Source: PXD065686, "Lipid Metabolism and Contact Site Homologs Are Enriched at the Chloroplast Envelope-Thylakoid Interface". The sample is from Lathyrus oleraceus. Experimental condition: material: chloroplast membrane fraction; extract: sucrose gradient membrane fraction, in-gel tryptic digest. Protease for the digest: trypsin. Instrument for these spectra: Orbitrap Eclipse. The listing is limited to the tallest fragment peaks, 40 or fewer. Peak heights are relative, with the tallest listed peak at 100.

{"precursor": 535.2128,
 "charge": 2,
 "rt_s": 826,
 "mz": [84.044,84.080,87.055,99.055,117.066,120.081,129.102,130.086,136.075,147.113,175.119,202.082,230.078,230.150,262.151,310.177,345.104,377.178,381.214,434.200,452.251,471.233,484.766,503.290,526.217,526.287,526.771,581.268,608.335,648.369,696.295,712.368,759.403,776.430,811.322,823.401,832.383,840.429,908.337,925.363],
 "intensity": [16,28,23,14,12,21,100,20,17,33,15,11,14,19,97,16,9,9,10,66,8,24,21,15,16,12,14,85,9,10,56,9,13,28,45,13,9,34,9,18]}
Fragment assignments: y1+ (175.12); y2+ (262.15); y3+ (377.18); y4+ (434.20); y5+ (581.27); y6+ (696.30); y7+ (811.32); y8+ (925.36); y8-NH3+ (908.34); a2+ (117.07); internal SN (202.08); internal ND (230.08); internal NDD (345.10); imm(N) (87.06); imm(F) (120.08)
Best hit: GSNDDFGDSR
Conf.: 99%
Monoisotopic mass: 1068.4108 Da | Error: +0.2 ppm | Cleavages seen: 8 of 9 | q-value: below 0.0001 | Protein: RNA helicase (KIW84_030752, A0A9D4XTH6) | Neutral mass: 1068.411 Da | Residues whose order the peaks leave open: G1-S2